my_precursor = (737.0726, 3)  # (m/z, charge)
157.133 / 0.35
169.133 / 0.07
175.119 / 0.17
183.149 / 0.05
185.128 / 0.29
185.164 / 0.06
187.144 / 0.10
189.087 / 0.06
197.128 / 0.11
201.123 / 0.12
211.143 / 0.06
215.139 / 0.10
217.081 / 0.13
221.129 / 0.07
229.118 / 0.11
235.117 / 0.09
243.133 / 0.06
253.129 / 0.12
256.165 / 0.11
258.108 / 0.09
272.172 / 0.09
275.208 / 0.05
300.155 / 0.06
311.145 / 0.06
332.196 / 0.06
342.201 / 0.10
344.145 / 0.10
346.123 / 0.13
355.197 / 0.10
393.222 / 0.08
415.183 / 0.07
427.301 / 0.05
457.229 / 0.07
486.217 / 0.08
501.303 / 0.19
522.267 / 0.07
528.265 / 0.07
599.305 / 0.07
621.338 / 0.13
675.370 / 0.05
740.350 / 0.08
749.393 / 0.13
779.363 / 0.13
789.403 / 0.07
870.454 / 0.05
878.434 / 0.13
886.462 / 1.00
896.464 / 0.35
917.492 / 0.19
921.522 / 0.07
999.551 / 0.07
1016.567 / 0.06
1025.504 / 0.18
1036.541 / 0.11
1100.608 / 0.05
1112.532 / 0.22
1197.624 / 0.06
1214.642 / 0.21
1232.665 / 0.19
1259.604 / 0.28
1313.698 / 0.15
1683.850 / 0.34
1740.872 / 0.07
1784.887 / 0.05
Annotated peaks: 275.208 = y2 +KK, 501.303 = y4 +PE, 675.370 = y6 +SS, 789.403 = y7 +N, 886.462 = y8 +P, 999.551 = y9 +I, 1100.608 = y10 +T, 1214.642 = y11 +N, 1313.698 = y12 +V, 185.128 = b2 +AL, 256.165 = b3 +A, 1197.624 = y11-NH3, 599.305 = y11-NH3++, 157.133 = a2, 258.108 = int(AAD), 300.155 = int(ADL), 342.201 = int(LDL), 344.145 = int(DLD), 355.197 = int(PEK), 415.183 = int(ADLD), 457.229 = int(DLDL)
Call: ALAADLDLLVNTIPNSSPEKK, 0.99
Theoretical neutral mass: 2208.2002 Da
Cleavages seen: 11 of 20
Source protein: UTP--glucose-1-phosphate uridylyltransferase (A0A3Q0KM39)
Protein's organism: Schistosoma mansoni
Neutral mass: 2208.196 Da
Stretches of unproven order: A1-L2, A4-L9, P18-E19

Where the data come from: In terms of species, the sample is from Schistosoma mansoni. Sample details: material: male posterior third (back end); time: adult, 45 days after mouse infection; sex: male. Enzyme: trypsin.